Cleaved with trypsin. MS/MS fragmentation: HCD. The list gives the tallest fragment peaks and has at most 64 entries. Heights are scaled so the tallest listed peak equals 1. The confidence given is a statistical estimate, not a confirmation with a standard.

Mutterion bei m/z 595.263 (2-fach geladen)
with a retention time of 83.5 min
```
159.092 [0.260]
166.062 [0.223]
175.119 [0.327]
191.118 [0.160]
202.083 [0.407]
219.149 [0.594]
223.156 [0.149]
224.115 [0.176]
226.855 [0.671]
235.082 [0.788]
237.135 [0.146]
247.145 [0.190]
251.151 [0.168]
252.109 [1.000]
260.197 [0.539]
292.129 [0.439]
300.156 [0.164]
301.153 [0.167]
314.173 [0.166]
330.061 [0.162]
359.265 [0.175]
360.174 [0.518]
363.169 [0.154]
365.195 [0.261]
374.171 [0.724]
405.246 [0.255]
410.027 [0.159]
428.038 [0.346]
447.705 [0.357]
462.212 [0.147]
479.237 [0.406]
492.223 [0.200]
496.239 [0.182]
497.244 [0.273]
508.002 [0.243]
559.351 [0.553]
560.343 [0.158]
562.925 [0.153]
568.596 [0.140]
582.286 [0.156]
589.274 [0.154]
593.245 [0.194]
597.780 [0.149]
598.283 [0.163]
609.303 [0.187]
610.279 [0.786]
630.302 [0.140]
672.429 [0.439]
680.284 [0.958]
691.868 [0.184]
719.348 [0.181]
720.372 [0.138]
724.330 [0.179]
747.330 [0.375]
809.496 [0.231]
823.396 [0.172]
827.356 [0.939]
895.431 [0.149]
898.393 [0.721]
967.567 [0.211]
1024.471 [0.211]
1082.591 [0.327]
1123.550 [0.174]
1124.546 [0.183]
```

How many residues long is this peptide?
11 residues.

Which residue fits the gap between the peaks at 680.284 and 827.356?
Between the peaks lies a gap of 147.072, matching phenylalanine (F), for which the residue mass is 147.068.

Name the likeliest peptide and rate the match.
SGFAFGMGMER (0.99)

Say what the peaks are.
{"y1": 175.12, "b3": 292.13, "b4": 363.17, "y4": 492.22, "y6": 680.28, "y7": 827.36, "y8": 898.39}

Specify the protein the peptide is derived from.
Phenylalanine--tRNA ligase alpha subunit (pheS, P67037), residues 291 to 301.

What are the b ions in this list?
b3 and b4.

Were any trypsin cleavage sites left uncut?
It has none.